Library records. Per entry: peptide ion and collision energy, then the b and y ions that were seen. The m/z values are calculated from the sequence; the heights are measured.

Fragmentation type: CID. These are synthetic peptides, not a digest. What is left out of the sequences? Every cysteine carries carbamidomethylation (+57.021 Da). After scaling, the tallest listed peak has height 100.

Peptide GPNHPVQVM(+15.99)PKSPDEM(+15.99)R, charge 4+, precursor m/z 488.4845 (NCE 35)
155.081 2 b2
175.119 3 y1
226.102 15 y3++
252.122 4 b5++
269.124 1 b3
293.473 2 y7+++
301.656 17 b6++
322.154 9 y2
332.142 9 y5++
365.685 46 b7++
374.835 9 y9+++
375.658 7 y6++
401.210 10 b11+++
406.183 28 b4
407.858 17 y10+++
415.219 37 b8++
430.220 11 b12+++
439.705 17 y7++
450.544 7 y11+++
451.197 19 y3
462.571 5 b13+++
483.567 2 y12+++
488.737 1 b9++
500.914 4 b14+++
503.236 1 b5
515.918 51 y13+++
537.263 2 b10++
543.928 6 b15+++
561.604 83 y14+++
561.750 83 y9++
566.224 5 y4
599.619 97 y15+++
601.311 5 b11++
602.305 17 b6
611.284 100 y10++
644.827 7 b12++
663.277 18 y5
675.313 42 y11++
693.353 1 b13++
724.847 1 y12++
730.363 19 b7
750.309 26 y6
773.374 7 y13++
829.432 5 b8
878.404 2 y7
975.456 2 y8
976.467 3 b9

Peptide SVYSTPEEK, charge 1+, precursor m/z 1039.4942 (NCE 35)
350.171 1 b3
405.198 1 y3
437.203 1 b4
502.251 100 y4
538.251 2 b5
603.298 9 y5
635.304 1 b6
690.330 17 y6
764.346 1 b7
853.394 26 y7
893.389 4 b8
952.462 1 y8

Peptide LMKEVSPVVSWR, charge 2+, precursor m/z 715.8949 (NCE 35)
245.132 2 b2
361.198 4 y2
372.214 1 y6++
373.227 9 b3
393.215 1 b7++
415.730 1 y7++
442.749 1 b8++
448.230 20 y3
465.264 1 y8++
492.283 1 b9++
502.269 36 b4
535.799 1 b10++
547.299 8 y4
593.833 100 y10++
601.338 41 b5
628.839 1 b11++
646.367 2 y5
659.353 17 y11++
688.370 25 b6
743.420 56 y6
785.423 1 b7
830.452 97 y7
884.491 5 b8
929.520 73 y8
983.559 12 b9
1058.563 65 y9
1070.591 3 b10
1186.658 12 y10
1256.671 2 b11

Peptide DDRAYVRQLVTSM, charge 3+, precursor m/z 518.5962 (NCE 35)
150.058 4 y1
194.085 1 b3++
231.061 1 b2
237.090 12 y2
311.135 1 b5++
338.138 15 y3
387.162 1 b3
437.206 4 y4
438.720 3 b7++
458.199 1 b4
467.263 2 y8++
502.749 3 b8++
548.795 1 y9++
550.291 1 y5
559.291 12 b9++
584.313 1 y10++
608.825 53 b10++
621.263 1 b5
659.349 82 b11++
662.364 3 y11++
678.349 3 y6
702.865 100 b12++
719.877 1 y12++
720.331 1 b6
834.450 1 y7
876.432 1 b7
933.519 1 y8

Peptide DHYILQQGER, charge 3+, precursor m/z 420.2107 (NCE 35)
127.050 1 b2++
175.119 4 y1
181.095 1 y3++
245.124 11 y4++
253.093 2 b2
265.124 1 b4++
304.162 5 y2
309.154 21 y5++
321.666 25 b5++
361.183 78 y3
365.696 9 y6++
385.695 80 b6++
416.156 1 b3
449.725 56 b7++
478.235 6 b8++
489.242 100 y4
503.769 1 y8++
529.241 52 b4
542.757 7 b9++
572.299 1 y9++
617.300 15 y5
642.325 51 b5
730.384 1 y6
770.383 10 b6
843.468 1 y7
898.442 1 b7

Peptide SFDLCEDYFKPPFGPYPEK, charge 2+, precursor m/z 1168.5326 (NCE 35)
350.135 1 b3
373.208 2 y3
463.219 1 b4
516.263 1 y9++
536.271 1 y4
580.311 1 y10++
623.249 1 b5
633.324 3 y5
653.276 1 b10++
653.845 1 y11++
690.346 5 y6
735.377 1 y12++
752.292 2 b6
837.414 1 y7
852.374 1 b14++
857.412 1 y14++
867.319 4 b7
900.901 1 b15++
934.467 6 y8
937.427 4 y15++
982.432 1 b16++
993.969 18 y16++
1030.382 6 b8
1031.520 100 y9
1051.482 6 y17++
1095.480 1 b18++
1125.017 5 y18++
1159.615 15 y10
1177.451 8 b9
1305.546 4 b10
1306.683 15 y11
1402.598 2 b11
1469.746 18 y12
1499.651 1 b12
1584.773 9 y13
1646.720 5 b13
1703.741 2 b14
1713.816 6 y14
1800.794 1 b15
1873.847 2 y15
1963.857 6 b16
1986.931 1 y16

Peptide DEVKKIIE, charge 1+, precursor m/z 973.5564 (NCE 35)
344.145 2 b3
374.229 1 y3
472.240 5 b4
502.324 3 y4
600.335 2 b5
630.419 2 y5
713.419 24 b6
729.487 6 y6
826.503 100 b7
858.529 18 y7

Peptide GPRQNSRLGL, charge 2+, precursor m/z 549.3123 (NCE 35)
155.081 1 b2
189.123 12 y2
273.174 1 y5++
277.146 2 b5++
302.207 9 y3
311.183 28 b3
330.195 1 y6++
394.225 2 y7++
398.712 100 b7++
439.241 12 b4
455.254 12 b8++
458.309 20 y4
472.275 28 y8++
483.765 75 b9++
520.802 21 y9++
545.341 7 y5
553.284 6 b5
640.316 13 b6
659.383 33 y6
787.442 74 y7
796.417 1 b7
909.501 2 b8
943.543 1 y8
966.523 6 b9

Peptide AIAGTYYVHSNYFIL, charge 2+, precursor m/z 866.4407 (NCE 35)
245.186 1 y2
256.166 1 b3
313.187 1 b4
392.254 3 y3
414.235 1 b5
447.229 1 y7++
496.764 1 y8++
532.264 2 b10++
555.318 1 y4
577.298 3 b6
578.295 2 y9++
589.285 1 b11++
669.361 1 y5
670.817 14 b12++
710.351 4 y11++
740.361 4 b7
744.351 100 b13++
756.393 11 y6
774.380 3 y13++
800.893 90 b14++
839.430 14 b8
893.452 5 y7
976.489 3 b9
992.520 5 y8
1063.521 1 b10
1155.583 6 y9
1177.564 5 b11
1318.647 4 y10
1340.627 19 b12
1419.694 1 y11
1476.716 1 y12
1487.695 20 b13
1547.753 1 y13

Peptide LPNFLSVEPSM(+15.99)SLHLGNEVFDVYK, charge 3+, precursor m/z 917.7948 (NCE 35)
310.176 3 y2
325.187 1 b3
336.174 1 y5++
385.708 1 y6++
409.245 6 y3
450.229 1 y7++
472.255 15 b4
507.251 1 y8++
524.271 5 y4
585.340 11 b5
592.303 2 y10++
660.833 4 y11++
671.340 4 y5
672.372 5 b6
717.375 3 y12++
760.891 3 y13++
770.408 11 y6
771.440 13 b7
784.893 14 b14++
841.435 14 b15++
869.945 5 b16++
877.925 18 y15++
899.451 54 y7
900.483 18 b8
926.451 17 y16++
926.967 17 b17++
990.972 23 y17++
991.488 20 b18++
997.535 1 b9
1013.494 4 y8
1040.506 17 y18++
1041.022 12 b19++
1070.515 16 y9
1084.022 100 y19++
1084.567 100 b10
1140.564 54 y20++
1172.070 11 b21++
1183.599 11 y10
1271.120 24 y22++
1303.136 5 b23++
1318.635 2 b12
1319.646 5 y23++
1320.658 4 y11
1433.742 2 y12
1520.774 2 y13
1568.778 1 b14
1667.810 1 y14
1851.895 1 y16